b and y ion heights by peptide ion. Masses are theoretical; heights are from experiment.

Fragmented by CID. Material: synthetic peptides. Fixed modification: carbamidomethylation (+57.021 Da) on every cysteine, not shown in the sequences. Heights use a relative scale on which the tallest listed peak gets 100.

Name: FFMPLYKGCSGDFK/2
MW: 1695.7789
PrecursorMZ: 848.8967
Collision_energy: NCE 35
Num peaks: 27
294.181 23 y(2)
295.144 19 b(2)
409.208 3 y(3)
426.185 3 b(3)
466.230 2 y(4)
523.237 1 b(4)
531.240 4 y(9)(2+)
553.262 4 y(5)
572.770 1 b(9)(2+)
587.782 2 y(10)(2+)
636.321 100 b(5)
701.828 54 y(12)(2+)
713.292 4 y(6)
770.314 38 y(7)
775.363 6 y(13)(2+)
799.385 12 b(6)
898.409 22 y(8)
927.480 2 b(7)
984.501 1 b(8)
1061.472 22 y(9)
1144.532 4 b(9)
1174.556 5 y(10)
1231.564 1 b(10)
1271.609 65 y(11)
1402.649 6 y(12)
1403.612 41 b(12)
1550.681 4 b(13)

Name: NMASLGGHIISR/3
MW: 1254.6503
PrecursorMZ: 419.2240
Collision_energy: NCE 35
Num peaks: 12
175.119 1 y(1)
246.091 11 b(2)
317.128 4 b(3)
341.703 2 y(6)(2+)
370.214 17 y(7)(2+)
375.235 2 y(3)
384.677 2 b(8)(2+)
426.756 7 y(8)(2+)
470.272 29 y(9)(2+)
497.761 3 b(10)(2+)
505.791 100 y(10)(2+)
571.311 3 y(11)(2+)

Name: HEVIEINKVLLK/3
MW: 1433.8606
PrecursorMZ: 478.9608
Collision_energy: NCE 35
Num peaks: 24
147.113 12 y(1)
260.197 12 y(2)
267.109 26 b(2)
300.726 4 y(5)(2+)
357.747 17 y(6)(2+)
366.177 25 b(3)
373.281 13 y(3)
414.289 50 y(7)(2+)
472.349 34 y(4)
482.267 2 b(8)(2+)
531.801 15 b(9)(2+)
535.353 14 y(9)(2+)
584.887 54 y(10)(2+)
588.343 41 b(10)(2+)
600.444 22 y(5)
608.304 100 b(5)
644.885 13 b(11)(2+)
649.408 69 y(11)(2+)
714.487 42 y(6)
721.388 33 b(6)
827.571 12 y(7)
835.431 18 b(7)
956.614 5 y(8)
963.526 6 b(8)

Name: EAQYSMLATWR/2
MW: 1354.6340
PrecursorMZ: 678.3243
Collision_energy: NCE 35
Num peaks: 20
329.146 10 b(3)
361.198 39 y(2)
432.723 1 y(7)(2+)
462.246 97 y(3)
492.209 11 b(4)
514.255 2 y(8)(2+)
533.283 100 y(4)
578.284 27 y(9)(2+)
579.241 11 b(5)
613.803 3 y(10)(2+)
646.367 65 y(5)
710.281 11 b(6)
777.408 53 y(6)
823.365 30 b(7)
864.440 85 y(7)
894.403 34 b(8)
995.450 13 b(9)
1027.503 56 y(8)
1155.562 4 y(9)
1181.530 4 b(10)

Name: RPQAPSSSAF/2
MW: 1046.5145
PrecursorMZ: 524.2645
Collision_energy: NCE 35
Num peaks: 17
166.086 16 y(1)
237.123 8 y(2)
254.161 5 b(2)
324.155 1 y(3)
382.220 4 b(3)
406.206 12 b(8)(2+)
411.187 2 y(4)
441.725 100 b(9)(2+)
453.257 17 b(4)
498.219 2 y(5)
595.272 13 y(6)
637.342 5 b(6)
666.309 4 y(7)
724.374 7 b(7)
794.368 5 y(8)
811.406 19 b(8)
882.443 57 b(9)

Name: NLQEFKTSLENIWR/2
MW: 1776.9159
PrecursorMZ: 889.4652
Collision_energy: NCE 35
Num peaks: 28
356.193 8 b(3)
361.198 11 y(2)
474.282 4 y(3)
485.235 12 b(4)
573.817 2 y(9)(2+)
588.325 25 y(4)
632.304 10 b(5)
647.351 6 y(10)(2+)
711.872 2 y(11)(2+)
717.368 21 y(5)
760.399 5 b(6)
775.902 26 y(12)(2+)
802.409 1 b(13)(2+)
830.452 17 y(6)
832.444 12 y(13)(2+)
861.446 21 b(7)
917.484 49 y(7)
948.479 5 b(8)
1018.532 100 y(8)
1061.563 5 b(9)
1146.627 41 y(9)
1190.605 11 b(10)
1293.695 39 y(10)
1304.648 3 b(11)
1417.732 8 b(12)
1422.738 22 y(11)
1550.796 6 y(12)
1603.812 3 b(13)

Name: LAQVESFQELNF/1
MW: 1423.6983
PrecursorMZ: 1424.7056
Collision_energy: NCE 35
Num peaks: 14
541.298 3 b(5)
628.330 6 b(6)
650.314 5 y(5)
775.398 12 b(7)
797.383 7 y(6)
884.415 7 y(7)
903.457 24 b(8)
1013.457 7 y(8)
1032.500 57 b(9)
1112.526 7 y(9)
1145.584 100 b(10)
1240.584 5 y(10)
1259.627 77 b(11)
1311.622 2 y(11)